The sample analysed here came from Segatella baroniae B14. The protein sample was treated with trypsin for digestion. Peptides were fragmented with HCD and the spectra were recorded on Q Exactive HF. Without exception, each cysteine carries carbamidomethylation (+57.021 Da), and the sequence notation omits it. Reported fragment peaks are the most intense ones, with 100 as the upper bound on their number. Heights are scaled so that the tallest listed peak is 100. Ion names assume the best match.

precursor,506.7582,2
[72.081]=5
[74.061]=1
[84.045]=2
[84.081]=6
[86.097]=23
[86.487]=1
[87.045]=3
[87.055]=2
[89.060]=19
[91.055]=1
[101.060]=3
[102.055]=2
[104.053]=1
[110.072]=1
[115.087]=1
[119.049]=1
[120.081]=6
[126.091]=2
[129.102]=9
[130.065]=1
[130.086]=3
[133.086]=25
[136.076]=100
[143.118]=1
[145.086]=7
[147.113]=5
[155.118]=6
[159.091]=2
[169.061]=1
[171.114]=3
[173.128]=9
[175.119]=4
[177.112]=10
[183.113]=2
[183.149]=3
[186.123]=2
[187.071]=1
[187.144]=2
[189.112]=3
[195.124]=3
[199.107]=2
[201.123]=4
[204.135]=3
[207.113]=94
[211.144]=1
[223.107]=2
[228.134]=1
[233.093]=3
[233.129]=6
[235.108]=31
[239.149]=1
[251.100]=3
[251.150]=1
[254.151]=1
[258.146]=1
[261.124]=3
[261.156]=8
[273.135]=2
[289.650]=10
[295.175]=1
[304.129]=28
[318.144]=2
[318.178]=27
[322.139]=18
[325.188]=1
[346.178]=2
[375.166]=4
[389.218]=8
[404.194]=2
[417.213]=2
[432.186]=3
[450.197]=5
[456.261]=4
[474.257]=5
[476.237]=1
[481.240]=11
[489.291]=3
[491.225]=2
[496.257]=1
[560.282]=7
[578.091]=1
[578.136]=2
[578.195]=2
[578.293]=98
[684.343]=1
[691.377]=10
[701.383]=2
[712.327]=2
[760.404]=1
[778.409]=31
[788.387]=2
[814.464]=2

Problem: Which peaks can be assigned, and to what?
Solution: {"y1": 147.113, "y2": 204.135, "y3": 261.156, "y4": 318.178, "y5": 481.240, "y6": 578.293, "y6^2": 289.650, "y7": 691.377, "y8": 778.409, "b2": 235.108, "b3": 322.139, "y1-18": 129.102, "y1-17": 130.086, "y2-18": 186.123, "y8-18": 760.404, "b3-18": 304.129, "b4-18": 417.213, "a2": 207.113, "int. SL-28": 173.128, "int. SL-18": 183.113, "int. LP-28": 183.149, "int. SL": 201.123, "int. LP": 211.144, "int. PY-28": 233.129, "int. PY": 261.124, "int. PYG": 318.144, "int. PYGG": 375.166, "int. PYGGG": 432.186, "Imm-K-17": 84.081, "Imm-L/I": 86.097, "Imm-Y": 136.076}

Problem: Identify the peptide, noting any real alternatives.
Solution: {"AYSLPYGGGK": 0.99}

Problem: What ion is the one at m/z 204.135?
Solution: The identity of the m/z 204.135 peak is y2: the last 2 residues (GK), charge 1+.

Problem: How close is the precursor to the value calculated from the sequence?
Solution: By calculation the m/z is 506.7585, which means an error of -0.7 ppm.

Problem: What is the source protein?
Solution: Uncharacterized protein (PBR_1829, D8DUS7), residues 85 to 94.

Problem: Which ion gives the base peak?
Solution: The annotation at m/z 136.076 is Imm-Y, which stands for the immonium ion of tyrosine.